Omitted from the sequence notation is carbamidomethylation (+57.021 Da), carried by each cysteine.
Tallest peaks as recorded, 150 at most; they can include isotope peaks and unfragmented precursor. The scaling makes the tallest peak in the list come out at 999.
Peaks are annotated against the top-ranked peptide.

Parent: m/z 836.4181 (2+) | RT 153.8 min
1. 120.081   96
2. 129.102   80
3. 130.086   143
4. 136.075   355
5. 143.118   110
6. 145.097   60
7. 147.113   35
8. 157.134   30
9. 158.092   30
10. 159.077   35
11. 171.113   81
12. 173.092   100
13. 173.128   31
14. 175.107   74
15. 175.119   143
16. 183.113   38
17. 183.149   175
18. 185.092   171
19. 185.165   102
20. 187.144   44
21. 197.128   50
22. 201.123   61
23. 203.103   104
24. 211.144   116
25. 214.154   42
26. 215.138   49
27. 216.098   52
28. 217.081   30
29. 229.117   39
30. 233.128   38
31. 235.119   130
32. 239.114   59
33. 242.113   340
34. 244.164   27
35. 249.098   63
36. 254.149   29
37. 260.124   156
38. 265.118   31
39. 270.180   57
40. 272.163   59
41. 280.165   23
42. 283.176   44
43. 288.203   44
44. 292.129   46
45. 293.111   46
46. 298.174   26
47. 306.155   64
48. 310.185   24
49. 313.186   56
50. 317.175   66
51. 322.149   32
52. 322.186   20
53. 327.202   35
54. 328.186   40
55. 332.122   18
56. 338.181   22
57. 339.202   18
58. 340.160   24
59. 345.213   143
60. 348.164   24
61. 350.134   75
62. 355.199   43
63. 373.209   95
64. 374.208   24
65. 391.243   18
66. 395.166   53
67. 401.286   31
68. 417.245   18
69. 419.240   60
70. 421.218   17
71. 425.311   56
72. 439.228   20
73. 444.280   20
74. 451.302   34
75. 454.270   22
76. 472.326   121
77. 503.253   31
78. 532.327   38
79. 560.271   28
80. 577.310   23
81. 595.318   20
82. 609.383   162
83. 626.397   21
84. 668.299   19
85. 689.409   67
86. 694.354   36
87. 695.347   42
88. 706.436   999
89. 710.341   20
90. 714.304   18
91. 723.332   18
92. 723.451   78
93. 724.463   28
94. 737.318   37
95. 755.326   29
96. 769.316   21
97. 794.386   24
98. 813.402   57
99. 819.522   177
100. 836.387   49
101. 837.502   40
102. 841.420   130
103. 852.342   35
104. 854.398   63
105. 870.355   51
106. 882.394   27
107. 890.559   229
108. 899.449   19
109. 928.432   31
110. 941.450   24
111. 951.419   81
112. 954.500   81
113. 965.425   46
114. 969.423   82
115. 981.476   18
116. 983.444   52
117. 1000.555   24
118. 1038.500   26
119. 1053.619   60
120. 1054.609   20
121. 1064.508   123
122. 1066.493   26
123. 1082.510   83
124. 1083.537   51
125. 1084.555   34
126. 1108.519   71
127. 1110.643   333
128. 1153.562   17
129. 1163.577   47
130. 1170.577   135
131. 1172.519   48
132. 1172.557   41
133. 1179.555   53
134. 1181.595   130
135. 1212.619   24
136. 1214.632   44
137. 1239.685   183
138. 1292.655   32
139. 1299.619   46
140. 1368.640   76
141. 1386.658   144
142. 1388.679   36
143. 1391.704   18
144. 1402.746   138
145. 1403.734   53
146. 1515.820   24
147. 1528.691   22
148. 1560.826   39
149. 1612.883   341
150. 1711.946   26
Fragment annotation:
- imm. F, 120.081
- imm. Y, 136.075
- a2, 145.097
- y1-NH3, 158.092
- b2, 173.092
- y1, 175.119
- a4, 345.213
- b4-H2O, 355.199
- b4, 373.209
- b4+i, 374.208
- y3, 417.245
- y5, 694.354
- b8-H2O, 813.402
- y6, 841.420
- y7, 954.500
- y8, 1083.537
- y9-NH3, 1153.562
- y9, 1170.577
- y10, 1299.619
- y11-H2O, 1368.640
- y11, 1386.658
ID: TALSESEIFNYLER
Match confidence: 98%
Error: +3.9 ppm
Matched intensity: 18%
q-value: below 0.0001

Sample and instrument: The sample was sourced from Schistosoma mansoni. Experimental condition: material: male posterior third (back end); time: adult, 45 days after mouse infection; sex: male. Enzyme used for proteolysis: trypsin.